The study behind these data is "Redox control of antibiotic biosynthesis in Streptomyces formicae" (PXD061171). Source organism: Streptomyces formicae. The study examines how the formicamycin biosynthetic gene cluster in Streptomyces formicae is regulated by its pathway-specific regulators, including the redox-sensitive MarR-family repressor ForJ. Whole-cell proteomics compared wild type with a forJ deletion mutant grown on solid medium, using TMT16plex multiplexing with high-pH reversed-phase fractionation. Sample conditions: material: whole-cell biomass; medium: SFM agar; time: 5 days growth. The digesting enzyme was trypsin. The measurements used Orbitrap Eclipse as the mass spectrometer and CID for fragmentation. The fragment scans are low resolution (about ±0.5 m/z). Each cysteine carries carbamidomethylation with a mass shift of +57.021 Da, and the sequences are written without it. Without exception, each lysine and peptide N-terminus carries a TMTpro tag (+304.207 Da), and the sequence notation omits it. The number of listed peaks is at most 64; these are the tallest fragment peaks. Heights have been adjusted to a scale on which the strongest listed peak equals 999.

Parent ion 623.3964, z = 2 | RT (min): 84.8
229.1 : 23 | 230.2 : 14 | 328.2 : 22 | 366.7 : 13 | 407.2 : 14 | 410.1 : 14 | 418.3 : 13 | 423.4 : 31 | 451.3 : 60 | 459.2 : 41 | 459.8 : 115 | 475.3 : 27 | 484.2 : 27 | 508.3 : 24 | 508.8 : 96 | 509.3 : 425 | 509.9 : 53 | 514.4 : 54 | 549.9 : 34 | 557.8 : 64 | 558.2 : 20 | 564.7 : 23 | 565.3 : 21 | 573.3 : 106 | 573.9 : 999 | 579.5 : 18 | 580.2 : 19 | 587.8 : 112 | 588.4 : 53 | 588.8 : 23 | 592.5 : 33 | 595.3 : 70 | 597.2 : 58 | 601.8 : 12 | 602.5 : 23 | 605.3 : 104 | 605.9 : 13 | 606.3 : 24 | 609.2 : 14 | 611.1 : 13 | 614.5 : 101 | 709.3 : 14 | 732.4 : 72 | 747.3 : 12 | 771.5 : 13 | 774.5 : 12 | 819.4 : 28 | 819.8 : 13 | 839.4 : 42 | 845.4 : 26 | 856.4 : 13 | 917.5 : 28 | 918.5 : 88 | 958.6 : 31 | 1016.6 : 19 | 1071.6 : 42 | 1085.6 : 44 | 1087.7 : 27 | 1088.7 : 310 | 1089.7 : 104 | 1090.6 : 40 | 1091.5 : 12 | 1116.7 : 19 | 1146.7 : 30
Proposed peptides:
1. GIQELLLR (confidence 0.90)
Monoisotopic mass: 1244.7777 Da | Mass error: +0.4 ppm | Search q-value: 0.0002 | Organism: Streptomyces formicae | Residues the ladder does not order: G1-I2, Q3-E4
Fragment matches: b2 at 475.3, y4 at 514.4, precursor-H2O(2+) at 614.5, b4 at 732.4, b5 at 845.4, b6 at 958.6, b7 at 1071.6